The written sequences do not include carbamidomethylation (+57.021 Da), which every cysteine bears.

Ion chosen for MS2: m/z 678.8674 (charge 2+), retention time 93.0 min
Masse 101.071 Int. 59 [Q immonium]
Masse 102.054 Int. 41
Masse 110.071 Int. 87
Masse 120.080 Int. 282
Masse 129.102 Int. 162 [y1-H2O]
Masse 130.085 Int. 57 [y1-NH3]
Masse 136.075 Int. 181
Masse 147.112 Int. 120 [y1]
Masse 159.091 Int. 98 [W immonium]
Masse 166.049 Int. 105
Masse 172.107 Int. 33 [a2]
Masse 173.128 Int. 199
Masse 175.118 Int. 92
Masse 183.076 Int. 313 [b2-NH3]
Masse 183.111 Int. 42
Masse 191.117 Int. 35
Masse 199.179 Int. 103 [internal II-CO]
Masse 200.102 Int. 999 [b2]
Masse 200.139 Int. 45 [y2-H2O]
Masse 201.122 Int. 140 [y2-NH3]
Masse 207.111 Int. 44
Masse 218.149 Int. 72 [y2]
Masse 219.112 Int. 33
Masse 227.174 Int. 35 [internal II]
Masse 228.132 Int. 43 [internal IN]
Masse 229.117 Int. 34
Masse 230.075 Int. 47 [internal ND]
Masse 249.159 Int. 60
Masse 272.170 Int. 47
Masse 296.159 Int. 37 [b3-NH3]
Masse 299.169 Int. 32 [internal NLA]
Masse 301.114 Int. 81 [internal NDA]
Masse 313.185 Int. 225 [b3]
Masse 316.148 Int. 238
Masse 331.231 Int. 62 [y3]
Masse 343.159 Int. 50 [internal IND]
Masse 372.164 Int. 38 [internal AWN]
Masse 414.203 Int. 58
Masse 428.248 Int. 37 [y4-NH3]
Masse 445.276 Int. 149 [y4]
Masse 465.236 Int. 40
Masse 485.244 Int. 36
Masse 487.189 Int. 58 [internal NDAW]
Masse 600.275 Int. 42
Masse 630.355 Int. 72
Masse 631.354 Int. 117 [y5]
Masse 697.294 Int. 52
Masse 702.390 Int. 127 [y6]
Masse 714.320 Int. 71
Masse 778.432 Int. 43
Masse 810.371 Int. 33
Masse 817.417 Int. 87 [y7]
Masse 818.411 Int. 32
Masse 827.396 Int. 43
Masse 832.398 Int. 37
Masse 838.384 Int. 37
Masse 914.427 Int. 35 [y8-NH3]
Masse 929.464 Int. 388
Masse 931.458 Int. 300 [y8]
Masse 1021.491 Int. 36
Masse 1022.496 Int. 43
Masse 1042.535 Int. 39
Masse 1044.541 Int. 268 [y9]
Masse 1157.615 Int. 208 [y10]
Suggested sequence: AQIINDAWNLAK
Estimated confidence: near certain
Modified residues: none
Calculated monoisotopic mass: 1355.7197 Da
Precursor mass error: +0.4 ppm
Share of listed intensity explained: 62%
Bonds covered: 10 of 11
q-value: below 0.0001
Neutral mass: 1355.720 Da

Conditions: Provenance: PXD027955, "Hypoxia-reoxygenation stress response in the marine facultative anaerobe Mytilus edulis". This sample is of Mytilus edulis origin. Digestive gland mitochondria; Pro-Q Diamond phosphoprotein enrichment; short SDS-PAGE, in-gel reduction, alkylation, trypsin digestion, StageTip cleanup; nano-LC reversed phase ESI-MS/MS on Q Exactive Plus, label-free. Sample conditions: material: digestive gland mitochondria; extract: phosphoprotein enrichment; treatment: hypoxia-reoxygenation (10 min anoxia, 15 min reoxygenation). Digestion enzyme: trypsin.